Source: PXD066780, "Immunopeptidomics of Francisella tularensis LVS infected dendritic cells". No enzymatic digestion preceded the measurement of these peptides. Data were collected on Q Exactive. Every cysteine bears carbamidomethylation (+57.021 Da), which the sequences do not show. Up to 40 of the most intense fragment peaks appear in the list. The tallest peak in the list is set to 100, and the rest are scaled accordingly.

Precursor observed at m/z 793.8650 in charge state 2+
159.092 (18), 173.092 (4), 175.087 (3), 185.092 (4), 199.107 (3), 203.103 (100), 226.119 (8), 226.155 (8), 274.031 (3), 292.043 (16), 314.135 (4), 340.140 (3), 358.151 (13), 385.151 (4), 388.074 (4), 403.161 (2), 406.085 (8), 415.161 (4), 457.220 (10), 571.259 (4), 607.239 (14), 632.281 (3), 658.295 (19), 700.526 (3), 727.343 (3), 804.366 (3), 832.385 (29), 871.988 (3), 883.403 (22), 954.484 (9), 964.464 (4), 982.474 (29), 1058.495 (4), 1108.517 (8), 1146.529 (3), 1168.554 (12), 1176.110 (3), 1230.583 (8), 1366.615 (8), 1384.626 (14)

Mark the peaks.
203.103,y2
832.385,y7
358.151,b3
457.220,b4
571.259,b5
658.295,b6
883.403,b8
982.474,b9
1168.554,b10
1384.626,b12
185.092,y2-H2O
314.135,y3-H2O
340.140,b3-H2O
964.464,b9-H2O
954.484,a9
226.119,int(PQ)
385.151,int(WSE-H2O)
403.161,int(WSE)
727.343,int(PQVWSE)
159.092,W immonium

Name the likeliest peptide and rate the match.
GYHVNSPQVWSEPS - very strong, 99%

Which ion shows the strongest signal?
Assignment for m/z 203.103: y2, i.e. the last 2 residues (PS), charge 1+.